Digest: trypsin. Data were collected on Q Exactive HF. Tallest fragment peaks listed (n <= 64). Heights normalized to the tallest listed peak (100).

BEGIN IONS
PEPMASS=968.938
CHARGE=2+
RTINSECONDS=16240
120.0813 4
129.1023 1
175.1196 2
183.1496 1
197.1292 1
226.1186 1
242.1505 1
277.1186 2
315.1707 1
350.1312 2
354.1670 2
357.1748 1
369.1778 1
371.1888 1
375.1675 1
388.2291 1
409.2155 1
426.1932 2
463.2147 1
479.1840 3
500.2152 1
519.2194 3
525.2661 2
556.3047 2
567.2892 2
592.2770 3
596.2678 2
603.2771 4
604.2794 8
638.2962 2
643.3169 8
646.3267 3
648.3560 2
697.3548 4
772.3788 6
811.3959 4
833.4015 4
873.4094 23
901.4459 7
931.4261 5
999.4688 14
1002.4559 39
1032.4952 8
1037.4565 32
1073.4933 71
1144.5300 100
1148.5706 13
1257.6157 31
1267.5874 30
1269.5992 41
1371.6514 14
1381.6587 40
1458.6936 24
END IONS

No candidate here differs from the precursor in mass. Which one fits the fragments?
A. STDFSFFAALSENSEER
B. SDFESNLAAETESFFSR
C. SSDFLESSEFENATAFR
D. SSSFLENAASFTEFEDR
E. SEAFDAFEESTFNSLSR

Option B. Matched fragment ions of the b and y series: 1 for A, 12 for B, 1 for C, 1 for D and 1 for E.

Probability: 99%
Annotation: 120.08 is imm F, 175.12 is y1, 277.12 is internal FE, 350.13 is b3, 409.22 is y3, 479.18 is b4, 643.32 is y5, 873.41 is y7, 1002.46 is y8, 1073.49 is y9, 1144.53 is y10, 1257.62 is y11, 1371.65 is y12, 1458.69 is y13